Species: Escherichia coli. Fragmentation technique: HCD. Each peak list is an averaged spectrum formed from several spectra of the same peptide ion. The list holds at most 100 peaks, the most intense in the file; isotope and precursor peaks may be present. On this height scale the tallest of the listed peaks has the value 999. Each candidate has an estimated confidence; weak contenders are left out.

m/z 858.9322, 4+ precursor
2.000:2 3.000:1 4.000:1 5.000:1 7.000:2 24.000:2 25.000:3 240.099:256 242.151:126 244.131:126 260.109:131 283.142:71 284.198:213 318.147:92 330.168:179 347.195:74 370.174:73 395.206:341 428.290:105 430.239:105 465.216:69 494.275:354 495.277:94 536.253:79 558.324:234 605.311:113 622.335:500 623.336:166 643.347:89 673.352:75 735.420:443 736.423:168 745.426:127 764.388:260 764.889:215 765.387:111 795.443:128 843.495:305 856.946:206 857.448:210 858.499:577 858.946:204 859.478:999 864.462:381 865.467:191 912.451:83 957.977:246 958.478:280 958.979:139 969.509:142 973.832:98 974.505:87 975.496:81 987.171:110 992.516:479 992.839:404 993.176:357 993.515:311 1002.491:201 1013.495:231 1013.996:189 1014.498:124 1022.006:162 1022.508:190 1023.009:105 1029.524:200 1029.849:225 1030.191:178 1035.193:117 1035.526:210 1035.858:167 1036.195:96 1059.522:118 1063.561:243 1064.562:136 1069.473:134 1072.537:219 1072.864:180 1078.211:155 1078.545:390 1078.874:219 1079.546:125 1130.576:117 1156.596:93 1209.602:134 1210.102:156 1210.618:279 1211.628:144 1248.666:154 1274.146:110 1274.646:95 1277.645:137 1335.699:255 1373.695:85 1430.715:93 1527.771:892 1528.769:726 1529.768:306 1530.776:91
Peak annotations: 395.206 = y3, 494.275 = y4, 622.335 = y5, 735.420 = y6, 864.462 = y7, 992.516 = y8, 1063.561 = y9, 1373.695 = y11, 1430.715 = y12, 1527.771 = y13, 764.388 = y13++, 856.946 = y15++, 957.977 = y17++, 1022.006 = y18++, 1078.545 = y19++, 1209.602 = y21++, 1035.193 = y28+++, 1078.211 = y29+++, 330.168 = b3, 1130.576 = b11, 1277.645 = b12, 605.311 = y5-NH3, 974.505 = y8-H2O, 975.496 = y8-NH3, 858.946 = precursor++++, 242.151 = internal LQ, 244.131 = internal KD, 318.147 = internal PGY, 465.216 = internal PGYF, 536.253 = internal PGYFA, 495.277 = y4 iso1, 623.336 = y5 iso1, 736.423 = y6 iso1, 764.889 = y13++ iso1, 765.387 = y13++ iso2, 857.448 = y15++ iso1, 865.467 = y7 iso1, 958.478 = y17++ iso1, 958.979 = y17++ iso2, 993.515 = y8 iso1, 1022.508 = y18++ iso1, 1023.009 = y18++ iso2, 1035.526 = y28+++ iso1, 1035.858 = y28+++ iso2, 1036.195 = y28+++ iso3, 1064.562 = y9 iso1, 1210.102 = y21++ iso1, 1210.618 = y21++ iso2, 1528.769 = y13 iso1, 1529.768 = y13 iso2, 1530.776 = y13 iso3
Ranked matches:
1) SIEQGGTTLKDFLQSDGKPGYFAQELQVYGR | 99%
Formula: C153H234N40O50; Intensity explained: 59%; Protein: Formamidopyrimidine-DNA glycosylase (mutM, P05523); Location: 209-239; Species: Escherichia coli